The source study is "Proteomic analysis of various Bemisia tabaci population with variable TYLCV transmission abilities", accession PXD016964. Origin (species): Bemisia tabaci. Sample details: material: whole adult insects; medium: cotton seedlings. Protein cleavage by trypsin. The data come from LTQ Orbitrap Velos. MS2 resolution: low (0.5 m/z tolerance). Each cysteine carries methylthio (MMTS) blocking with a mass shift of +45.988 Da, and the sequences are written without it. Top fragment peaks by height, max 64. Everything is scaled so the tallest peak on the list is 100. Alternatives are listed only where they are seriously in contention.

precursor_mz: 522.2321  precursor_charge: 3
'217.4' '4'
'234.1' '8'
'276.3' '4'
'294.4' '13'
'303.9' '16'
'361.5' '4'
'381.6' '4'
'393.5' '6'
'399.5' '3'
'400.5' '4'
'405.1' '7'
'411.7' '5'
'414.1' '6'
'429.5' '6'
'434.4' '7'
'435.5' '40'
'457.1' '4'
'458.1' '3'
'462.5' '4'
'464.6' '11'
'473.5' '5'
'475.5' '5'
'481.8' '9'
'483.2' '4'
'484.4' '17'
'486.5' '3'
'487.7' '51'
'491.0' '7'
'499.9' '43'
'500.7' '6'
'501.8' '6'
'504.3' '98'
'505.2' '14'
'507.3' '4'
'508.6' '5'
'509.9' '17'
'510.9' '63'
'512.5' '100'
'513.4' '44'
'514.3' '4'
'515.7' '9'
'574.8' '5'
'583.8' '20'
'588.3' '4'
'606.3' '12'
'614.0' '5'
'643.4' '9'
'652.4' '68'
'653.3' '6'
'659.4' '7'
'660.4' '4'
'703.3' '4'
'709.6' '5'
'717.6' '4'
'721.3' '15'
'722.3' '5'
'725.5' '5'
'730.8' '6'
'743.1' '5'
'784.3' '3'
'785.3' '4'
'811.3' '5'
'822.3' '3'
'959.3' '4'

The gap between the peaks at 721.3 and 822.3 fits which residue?
The separation is 101.0, consistent with threonine (T) at residue mass 101.0.

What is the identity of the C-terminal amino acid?
K = lysine.

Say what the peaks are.
y3+ +MRK (434.4); y5+ +GD (606.3); y5++ (303.9); y6+ +D (721.3); y7+ +T (822.3); y7++ (411.7); y10++ +ENT (583.8); y11++ +H (652.4); y11+++ (435.5); y12+++ +F (484.4); b8+ (959.3); y11-H2O++ (643.4); b9-H2O++ (499.9); a2+ (234.1); y6+ isotope (722.3)

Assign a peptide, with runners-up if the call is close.
NFHENTTDGDMRK
Reliability: 99%
Alternatives: -

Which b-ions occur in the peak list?
b8.

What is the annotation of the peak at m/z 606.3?
That's y5+ at m/z 606.3, in other words the last 5 residues (GDMRK), charge 1+.